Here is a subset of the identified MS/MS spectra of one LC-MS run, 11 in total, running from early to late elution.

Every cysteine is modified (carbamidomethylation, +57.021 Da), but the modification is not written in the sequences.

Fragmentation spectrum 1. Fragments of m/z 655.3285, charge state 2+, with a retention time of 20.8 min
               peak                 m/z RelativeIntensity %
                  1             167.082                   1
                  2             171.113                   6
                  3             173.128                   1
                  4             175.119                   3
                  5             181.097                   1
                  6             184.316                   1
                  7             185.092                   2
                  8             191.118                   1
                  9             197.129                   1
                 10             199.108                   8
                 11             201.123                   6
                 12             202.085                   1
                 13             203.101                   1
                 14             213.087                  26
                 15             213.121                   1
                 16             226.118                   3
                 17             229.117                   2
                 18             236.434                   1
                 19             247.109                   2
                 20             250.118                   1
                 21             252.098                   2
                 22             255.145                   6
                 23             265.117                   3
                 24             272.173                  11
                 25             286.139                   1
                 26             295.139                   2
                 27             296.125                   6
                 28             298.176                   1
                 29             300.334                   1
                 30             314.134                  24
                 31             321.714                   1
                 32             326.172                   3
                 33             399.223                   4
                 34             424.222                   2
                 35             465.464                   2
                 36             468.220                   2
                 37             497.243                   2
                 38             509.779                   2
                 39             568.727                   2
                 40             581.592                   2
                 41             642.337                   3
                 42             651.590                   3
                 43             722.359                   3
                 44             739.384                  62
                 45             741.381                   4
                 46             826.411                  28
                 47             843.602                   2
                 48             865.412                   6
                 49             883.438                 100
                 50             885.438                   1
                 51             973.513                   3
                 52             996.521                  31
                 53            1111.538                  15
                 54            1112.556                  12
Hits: {"TPDLGSPQNQPR": 0.99}
PTMs: none
Formula: C54H88N18O20
Calculated monoisotopic mass: 1308.6422 Da
Bonds covered: 8 of 11
Observed mass: 1308.642 Da
Assigned peaks:
mz,ion
883.438,y8+
739.384,y6+
996.521,y9+
826.411,y7+
213.087,internal PD
314.134,b3+
1111.538,y10+
272.173,y2+
199.108,b2+
201.123,internal DL-CO
171.113,a2+
296.125,b3-H2O+
255.145,y2-NH3+
175.119,y1+
722.359,y6-NH3+
642.337,y5+
226.118,internal PQ
326.172,internal PDL
185.092,internal SP
497.243,y4-NH3+
468.220,internal PQNQ
229.117,internal DL
286.139,a3+
181.097,b2-H2O+
167.082,internal SP-H2O

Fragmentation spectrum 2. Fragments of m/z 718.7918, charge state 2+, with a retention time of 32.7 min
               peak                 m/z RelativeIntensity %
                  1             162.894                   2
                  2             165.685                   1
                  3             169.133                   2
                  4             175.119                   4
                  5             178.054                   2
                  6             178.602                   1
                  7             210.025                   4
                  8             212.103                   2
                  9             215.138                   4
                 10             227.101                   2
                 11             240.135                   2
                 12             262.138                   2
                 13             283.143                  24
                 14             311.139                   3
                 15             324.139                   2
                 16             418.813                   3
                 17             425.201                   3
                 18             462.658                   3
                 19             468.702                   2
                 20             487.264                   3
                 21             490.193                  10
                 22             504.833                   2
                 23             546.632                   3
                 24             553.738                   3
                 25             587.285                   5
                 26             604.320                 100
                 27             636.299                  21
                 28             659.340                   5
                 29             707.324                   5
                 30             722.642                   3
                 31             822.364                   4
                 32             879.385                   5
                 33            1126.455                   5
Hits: {"FYSCGDAPNYDK": 0.99}
PTMs: only the fixed ones
Formula: C63H85N15O22S
Calculated monoisotopic mass: 1435.5714 Da
Bonds covered: 7 of 11
Observed mass: 1435.569 Da
Assigned peaks:
mz,ion
283.143,a2+
636.299,y5+
490.193,internal PNYD
707.324,y6+
1126.455,y10+
879.385,y8+
822.364,y7+
311.139,b2+
425.201,y3+
262.138,y2+

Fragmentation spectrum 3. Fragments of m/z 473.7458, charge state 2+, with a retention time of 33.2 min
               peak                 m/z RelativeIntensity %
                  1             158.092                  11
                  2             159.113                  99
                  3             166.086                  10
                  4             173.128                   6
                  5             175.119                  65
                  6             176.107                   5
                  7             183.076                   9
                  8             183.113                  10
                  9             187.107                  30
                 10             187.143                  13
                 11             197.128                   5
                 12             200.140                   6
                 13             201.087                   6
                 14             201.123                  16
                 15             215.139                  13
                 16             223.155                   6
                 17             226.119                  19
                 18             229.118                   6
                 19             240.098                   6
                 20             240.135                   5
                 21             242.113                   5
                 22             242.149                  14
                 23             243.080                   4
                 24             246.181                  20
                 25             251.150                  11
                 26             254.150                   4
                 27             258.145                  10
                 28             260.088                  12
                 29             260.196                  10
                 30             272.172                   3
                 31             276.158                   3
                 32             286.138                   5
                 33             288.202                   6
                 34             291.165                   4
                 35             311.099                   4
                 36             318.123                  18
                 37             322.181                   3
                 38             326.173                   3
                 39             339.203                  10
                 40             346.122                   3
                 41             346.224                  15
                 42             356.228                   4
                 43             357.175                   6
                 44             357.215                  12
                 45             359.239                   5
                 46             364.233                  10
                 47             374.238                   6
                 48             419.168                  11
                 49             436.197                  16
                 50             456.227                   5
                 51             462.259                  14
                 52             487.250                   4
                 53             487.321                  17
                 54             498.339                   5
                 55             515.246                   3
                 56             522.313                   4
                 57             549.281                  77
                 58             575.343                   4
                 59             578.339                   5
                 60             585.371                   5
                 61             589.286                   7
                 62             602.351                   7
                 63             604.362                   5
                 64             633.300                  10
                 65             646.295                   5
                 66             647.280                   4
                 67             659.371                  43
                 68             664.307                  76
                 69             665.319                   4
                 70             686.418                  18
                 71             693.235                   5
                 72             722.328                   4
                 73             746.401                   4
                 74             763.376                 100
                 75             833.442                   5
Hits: {"[Acetyl]-ASSGDIQVK": 0.90}
PTMs: acetylation on the N-terminus
Formula: C39H67N11O16
Calculated monoisotopic mass: 945.4767 Da
Bonds covered: 7 of 8
Observed mass: 945.477 Da
Assigned peaks:
mz,ion
659.371,y6+
246.181,y2+
487.321,y4+
357.215,y3-NH3+
183.076,b2-H2O+
602.351,y5+
201.087,b2+
374.238,y3+
833.442,y8+
356.228,y3-H2O+
746.401,y7+

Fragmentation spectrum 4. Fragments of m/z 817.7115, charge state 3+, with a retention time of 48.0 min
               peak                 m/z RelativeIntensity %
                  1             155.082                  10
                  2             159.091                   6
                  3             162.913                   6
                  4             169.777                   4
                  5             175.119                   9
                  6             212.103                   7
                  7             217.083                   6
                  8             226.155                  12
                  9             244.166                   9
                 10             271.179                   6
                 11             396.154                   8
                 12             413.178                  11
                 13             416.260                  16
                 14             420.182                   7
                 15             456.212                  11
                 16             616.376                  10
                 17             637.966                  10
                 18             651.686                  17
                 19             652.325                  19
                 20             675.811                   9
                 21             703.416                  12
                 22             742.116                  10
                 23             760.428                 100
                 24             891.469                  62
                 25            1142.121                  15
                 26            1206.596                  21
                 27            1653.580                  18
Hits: {"ESKEWSEQGSPGGSNMGSTVQLR": 0.90}
PTMs: none
Formula: C100H159N31O39S
Calculated monoisotopic mass: 2450.1132 Da
Bonds covered: 9 of 22
Observed mass: 2450.113 Da
Assigned peaks:
mz,ion
760.428,y7+
891.469,y8+
1206.596,y12+
652.325,y13++
416.260,y3+
703.416,y6+
413.178,internal PGGSN
456.212,b4-H2O+
616.376,y5+
155.082,internal PG
175.119,y1+
212.103,internal PGG
217.083,b2+
271.179,y2-NH3+
159.091,immonium W

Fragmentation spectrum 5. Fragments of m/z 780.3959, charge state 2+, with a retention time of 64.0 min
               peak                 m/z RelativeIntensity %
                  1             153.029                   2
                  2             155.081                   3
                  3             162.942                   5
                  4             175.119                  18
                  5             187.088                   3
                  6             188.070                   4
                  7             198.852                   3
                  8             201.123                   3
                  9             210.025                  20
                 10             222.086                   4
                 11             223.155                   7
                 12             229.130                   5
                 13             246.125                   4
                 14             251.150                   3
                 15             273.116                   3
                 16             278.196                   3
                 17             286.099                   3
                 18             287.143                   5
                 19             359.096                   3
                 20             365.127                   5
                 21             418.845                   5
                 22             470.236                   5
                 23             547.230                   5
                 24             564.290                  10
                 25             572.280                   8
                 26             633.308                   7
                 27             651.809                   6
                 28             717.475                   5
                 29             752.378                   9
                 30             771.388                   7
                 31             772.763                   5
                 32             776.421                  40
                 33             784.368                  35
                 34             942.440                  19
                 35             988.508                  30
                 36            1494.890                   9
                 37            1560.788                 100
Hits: {"[Acetyl]-MIERPDSAVSSVAR": 0.90}
PTMs: acetylation on the N-terminus
Formula: C64H110N20O23S
Calculated monoisotopic mass: 1558.7773 Da
Bonds covered: 5 of 13
Observed mass: 1558.777 Da
Assigned peaks:
mz,ion
776.421,y8+
784.368,b6+
988.508,y10+
942.440,b8+
175.119,y1+
564.290,y11-NH3++
572.280,b4+
771.388,precursor-H2O++
287.143,b2+
229.130,y2-NH3+

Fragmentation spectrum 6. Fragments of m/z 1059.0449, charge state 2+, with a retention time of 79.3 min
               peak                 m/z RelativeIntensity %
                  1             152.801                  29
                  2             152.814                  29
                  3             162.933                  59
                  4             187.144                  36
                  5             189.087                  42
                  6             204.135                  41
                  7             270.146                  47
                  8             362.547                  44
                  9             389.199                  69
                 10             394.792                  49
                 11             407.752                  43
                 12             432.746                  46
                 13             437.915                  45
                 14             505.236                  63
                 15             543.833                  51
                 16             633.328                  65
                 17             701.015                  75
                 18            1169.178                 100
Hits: {"STVTLEGDNLVQVQKWDGK": 0.90}
PTMs: none
Formula: C92H149N25O32
Calculated monoisotopic mass: 2116.0800 Da
Bonds covered: 5 of 18
Observed mass: 2116.075 Da
Assigned peaks:
mz,ion
389.199,b4+
633.328,y5+
505.236,y4+
270.146,b3-H2O+
189.087,b2+
204.135,y2+

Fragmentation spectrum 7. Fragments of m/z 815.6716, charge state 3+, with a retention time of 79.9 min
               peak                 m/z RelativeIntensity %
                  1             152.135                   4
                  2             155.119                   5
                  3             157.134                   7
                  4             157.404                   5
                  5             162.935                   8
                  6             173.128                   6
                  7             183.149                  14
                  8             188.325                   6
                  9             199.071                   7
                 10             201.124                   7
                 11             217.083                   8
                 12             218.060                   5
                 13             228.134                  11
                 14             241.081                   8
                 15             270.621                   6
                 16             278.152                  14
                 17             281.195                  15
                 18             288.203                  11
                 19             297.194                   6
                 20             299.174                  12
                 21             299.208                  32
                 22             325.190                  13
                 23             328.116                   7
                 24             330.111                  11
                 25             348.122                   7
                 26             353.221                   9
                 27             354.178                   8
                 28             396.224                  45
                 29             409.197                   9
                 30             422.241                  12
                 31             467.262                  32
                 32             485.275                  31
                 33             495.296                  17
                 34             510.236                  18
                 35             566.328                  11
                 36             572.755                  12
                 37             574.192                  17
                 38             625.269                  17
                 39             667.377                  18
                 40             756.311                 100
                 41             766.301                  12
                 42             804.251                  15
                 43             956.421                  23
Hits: {"KAVPSGCGDDDEEESIMDTMMK": 0.90}
PTMs: only the fixed ones
Formula: C96H157N25O41S4
Calculated monoisotopic mass: 2443.9852 Da
Bonds covered: 7 of 21
Observed mass: 2443.993 Da
Assigned peaks:
mz,ion
756.311,y6+
299.208,b3+
956.421,y8+
510.236,y4+
625.269,y5+
574.192,internal PSGCGD
281.195,b3-H2O+
278.152,y2+
330.111,internal MDT-H2O
409.197,y3+
348.122,internal MDT

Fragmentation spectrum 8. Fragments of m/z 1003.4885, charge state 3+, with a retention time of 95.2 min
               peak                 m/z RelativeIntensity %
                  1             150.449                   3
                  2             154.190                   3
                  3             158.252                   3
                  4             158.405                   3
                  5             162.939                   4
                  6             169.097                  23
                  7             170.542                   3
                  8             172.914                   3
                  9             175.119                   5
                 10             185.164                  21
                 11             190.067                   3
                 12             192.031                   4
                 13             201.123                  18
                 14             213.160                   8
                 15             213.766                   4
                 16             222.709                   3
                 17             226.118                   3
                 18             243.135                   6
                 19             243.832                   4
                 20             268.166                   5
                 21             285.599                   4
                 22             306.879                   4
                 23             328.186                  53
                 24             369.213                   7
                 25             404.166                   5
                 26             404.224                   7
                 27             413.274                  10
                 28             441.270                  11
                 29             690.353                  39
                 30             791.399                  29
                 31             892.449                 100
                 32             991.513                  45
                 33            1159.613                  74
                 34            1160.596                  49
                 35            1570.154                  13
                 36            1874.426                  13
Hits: {"LVDIICDKMSESLETDPAVTTGTQGTAR": 0.90}
PTMs: only the fixed ones
Formula: C124H210N34O48S2
Calculated monoisotopic mass: 3007.4478 Da
Bonds covered: 10 of 27
Observed mass: 3007.444 Da
Assigned peaks:
mz,ion
892.449,y9+
1159.613,y12+
328.186,b3+
991.513,y10+
690.353,y7+
791.399,y8+
169.097,internal PA
185.164,a2+
201.123,internal SL
441.270,b4+
413.274,a4+
213.160,b2+
404.224,y4+
369.213,internal PAVT
243.135,internal LE
175.119,y1+
268.166,internal PAV

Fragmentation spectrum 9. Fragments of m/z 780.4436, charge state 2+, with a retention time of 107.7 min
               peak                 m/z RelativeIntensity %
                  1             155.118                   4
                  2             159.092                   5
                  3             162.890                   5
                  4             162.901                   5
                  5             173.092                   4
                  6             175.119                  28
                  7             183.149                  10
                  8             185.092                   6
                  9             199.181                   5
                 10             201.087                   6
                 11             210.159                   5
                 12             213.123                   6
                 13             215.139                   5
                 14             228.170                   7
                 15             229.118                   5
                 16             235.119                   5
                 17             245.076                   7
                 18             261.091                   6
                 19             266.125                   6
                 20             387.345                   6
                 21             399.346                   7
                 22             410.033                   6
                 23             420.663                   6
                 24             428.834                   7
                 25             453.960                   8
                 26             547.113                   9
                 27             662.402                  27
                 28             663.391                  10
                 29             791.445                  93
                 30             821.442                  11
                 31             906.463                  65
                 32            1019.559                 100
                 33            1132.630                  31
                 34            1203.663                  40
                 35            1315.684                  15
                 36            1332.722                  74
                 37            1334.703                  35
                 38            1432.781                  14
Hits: {"KVEALLDEINFIR": 0.99}
PTMs: none
Formula: C71H118N18O21
Calculated monoisotopic mass: 1558.8719 Da
Bonds covered: 8 of 12
Observed mass: 1558.873 Da
Assigned peaks:
mz,ion
1019.559,y8+
791.445,y6+
1332.722,y11+
906.463,y7+
1203.663,y10+
1132.630,y9+
175.119,y1+
662.402,y5+
1315.684,y11-NH3+
228.170,b2+
245.076,internal DE
201.087,internal EA
229.118,internal VE
210.159,b2-H2O+
173.092,internal EA-CO

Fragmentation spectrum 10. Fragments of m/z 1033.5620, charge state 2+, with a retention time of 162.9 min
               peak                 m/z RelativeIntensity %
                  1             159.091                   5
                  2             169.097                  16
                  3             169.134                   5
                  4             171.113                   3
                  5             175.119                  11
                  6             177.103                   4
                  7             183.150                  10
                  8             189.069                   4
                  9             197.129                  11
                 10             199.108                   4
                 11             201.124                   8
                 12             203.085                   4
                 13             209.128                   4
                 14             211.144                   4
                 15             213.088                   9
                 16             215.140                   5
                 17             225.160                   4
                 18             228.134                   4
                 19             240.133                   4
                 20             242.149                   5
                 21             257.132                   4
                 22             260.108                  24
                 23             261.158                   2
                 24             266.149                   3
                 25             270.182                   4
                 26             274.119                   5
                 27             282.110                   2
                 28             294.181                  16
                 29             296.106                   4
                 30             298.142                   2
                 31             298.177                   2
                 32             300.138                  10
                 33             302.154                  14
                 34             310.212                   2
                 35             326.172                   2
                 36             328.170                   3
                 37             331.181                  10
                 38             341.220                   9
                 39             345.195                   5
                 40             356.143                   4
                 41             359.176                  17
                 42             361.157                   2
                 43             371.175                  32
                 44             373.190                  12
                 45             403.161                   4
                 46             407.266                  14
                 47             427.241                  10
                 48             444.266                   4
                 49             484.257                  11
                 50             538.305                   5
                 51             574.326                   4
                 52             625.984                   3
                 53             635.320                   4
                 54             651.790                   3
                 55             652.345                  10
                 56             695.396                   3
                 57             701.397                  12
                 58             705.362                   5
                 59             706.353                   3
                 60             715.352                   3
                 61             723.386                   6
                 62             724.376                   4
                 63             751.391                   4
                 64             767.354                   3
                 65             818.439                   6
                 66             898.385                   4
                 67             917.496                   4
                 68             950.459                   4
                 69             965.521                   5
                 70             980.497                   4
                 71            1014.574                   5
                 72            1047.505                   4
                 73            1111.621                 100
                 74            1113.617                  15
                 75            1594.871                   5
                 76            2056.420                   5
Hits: {"IGMAVPAMAIPPVIMNALEK": 0.99}
PTMs: none
Formula: C93H160N22O24S3
Calculated monoisotopic mass: 2065.1138 Da
Bonds covered: 9 of 19
Observed mass: 2065.109 Da
Assigned peaks:
mz,ion
1111.621,y10+
371.175,internal PAMA
260.108,internal GMA
359.176,internal IMN
294.181,internal PPV
302.154,b3+
407.266,internal IPPV
373.190,b4+
484.257,internal PAMAI
300.138,internal PAM
818.439,y7+
1594.871,y15+
538.305,internal PPVIM
1014.574,y9+
705.362,y6+
345.195,a4+
574.326,y5+
171.113,b2+
310.212,internal PVI

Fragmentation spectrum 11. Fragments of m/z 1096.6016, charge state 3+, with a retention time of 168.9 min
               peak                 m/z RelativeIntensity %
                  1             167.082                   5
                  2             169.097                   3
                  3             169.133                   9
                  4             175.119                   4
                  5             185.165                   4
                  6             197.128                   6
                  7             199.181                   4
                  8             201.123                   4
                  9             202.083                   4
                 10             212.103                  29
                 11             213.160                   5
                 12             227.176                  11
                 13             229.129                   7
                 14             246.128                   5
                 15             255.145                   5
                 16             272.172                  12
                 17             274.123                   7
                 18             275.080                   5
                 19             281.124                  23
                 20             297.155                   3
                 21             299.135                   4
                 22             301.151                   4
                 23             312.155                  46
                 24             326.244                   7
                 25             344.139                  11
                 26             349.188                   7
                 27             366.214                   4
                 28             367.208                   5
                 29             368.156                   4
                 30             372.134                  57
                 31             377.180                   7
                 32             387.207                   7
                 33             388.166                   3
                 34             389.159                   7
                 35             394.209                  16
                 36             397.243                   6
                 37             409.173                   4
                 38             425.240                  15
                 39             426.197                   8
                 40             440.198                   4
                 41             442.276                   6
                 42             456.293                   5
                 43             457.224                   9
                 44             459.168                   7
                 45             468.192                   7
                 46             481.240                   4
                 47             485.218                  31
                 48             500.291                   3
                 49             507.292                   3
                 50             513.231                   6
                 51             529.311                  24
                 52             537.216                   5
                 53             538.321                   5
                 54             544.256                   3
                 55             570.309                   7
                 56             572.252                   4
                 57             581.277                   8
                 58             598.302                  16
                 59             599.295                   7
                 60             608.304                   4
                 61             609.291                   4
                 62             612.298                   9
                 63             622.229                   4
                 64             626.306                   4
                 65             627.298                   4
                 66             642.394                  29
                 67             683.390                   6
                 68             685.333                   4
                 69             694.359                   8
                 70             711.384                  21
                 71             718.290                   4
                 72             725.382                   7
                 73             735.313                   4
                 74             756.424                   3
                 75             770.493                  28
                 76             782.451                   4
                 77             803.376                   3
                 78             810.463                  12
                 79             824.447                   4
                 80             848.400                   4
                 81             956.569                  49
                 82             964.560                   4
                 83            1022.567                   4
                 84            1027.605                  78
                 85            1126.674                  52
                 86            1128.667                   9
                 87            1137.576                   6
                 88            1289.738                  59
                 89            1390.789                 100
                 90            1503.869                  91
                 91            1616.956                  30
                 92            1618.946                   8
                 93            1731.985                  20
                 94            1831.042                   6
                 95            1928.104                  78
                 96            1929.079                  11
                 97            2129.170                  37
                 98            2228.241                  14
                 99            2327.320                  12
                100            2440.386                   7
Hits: {"YSPNCILLVVSNPVDILTYVAWKLSGLPR": 0.99}
PTMs: only the fixed ones
Formula: C153H243N37O41S
Calculated monoisotopic mass: 3286.7788 Da
Bonds covered: 22 of 28
Observed mass: 3286.783 Da
Assigned peaks:
mz,ion
1390.789,y12+
1503.869,y13+
1928.104,y17+
1027.605,y9+
1289.738,y11+
372.134,internal PNC
1126.674,y10+
956.569,y8+
312.155,internal PVD
2129.170,y19+
485.218,internal PNCI
1616.956,y14+
212.103,internal PN
642.394,y6+
770.493,y7+
529.311,y5+
281.124,internal SPN-H2O
711.384,internal PNCILL
1731.985,y15+
598.302,internal PNCIL
425.240,internal PVDI
2228.241,y20+
272.172,y2+
2327.320,y21+
227.176,internal IL
169.133,internal PV-CO
426.197,internal NPVD
2440.386,y22+
459.168,internal SPNC
387.207,internal CIL
274.123,internal CI
326.244,internal LLV
442.276,y4+
1831.042,y16+
197.128,internal PV
538.321,internal PVDIL
255.145,y2-NH3+
246.128,internal CI-CO
213.160,internal LV
275.080,internal NC
199.181,internal IL-CO
202.083,internal SN
175.119,y1+
299.135,internal SPN
301.151,internal VSN
964.560,y17++
622.229,b5+
185.165,internal LV-CO
848.400,b7+
735.313,b6+
718.290,b6-NH3+
201.123,internal LS
388.166,internal NCI
500.291,internal CILL

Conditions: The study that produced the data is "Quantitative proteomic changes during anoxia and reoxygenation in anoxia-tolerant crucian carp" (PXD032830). Recorded for this sample: organism: Carassius carassius. Enzymatic digestion was performed using trypsin. Instrument used: Q Exactive.